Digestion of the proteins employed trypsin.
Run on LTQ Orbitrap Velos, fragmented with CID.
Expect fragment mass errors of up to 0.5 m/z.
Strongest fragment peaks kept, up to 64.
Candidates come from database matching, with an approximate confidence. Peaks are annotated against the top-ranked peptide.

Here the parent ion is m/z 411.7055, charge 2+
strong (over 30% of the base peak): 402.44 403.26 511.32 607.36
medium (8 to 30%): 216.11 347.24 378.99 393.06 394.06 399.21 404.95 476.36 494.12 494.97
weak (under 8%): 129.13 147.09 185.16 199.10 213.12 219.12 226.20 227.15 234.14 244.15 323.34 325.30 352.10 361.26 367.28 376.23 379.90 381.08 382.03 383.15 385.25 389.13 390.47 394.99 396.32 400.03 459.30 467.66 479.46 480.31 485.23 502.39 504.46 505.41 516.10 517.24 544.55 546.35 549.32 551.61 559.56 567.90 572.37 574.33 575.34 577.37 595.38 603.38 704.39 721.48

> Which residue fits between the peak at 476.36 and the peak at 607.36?
Taking the difference yields 131.00, in agreement with methionine (M), residue mass 131.04.

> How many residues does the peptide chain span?
Residue count: 7.

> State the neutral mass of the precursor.
821.396 Da [(m/z − 1.00728) × 2].

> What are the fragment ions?
147.09: y1 +K
234.14: y2 +S
476.36: y4 +EL
607.36: y5 +M
721.48: y6 +N
216.11: b2 +TN
129.13: y1-H2O
704.39: y6-NH3
199.10: b2-NH3
572.37: b5-NH3
347.24: b3 or y3
402.44: parent-H2O^2

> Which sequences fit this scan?
  TNMELSK, probability 99%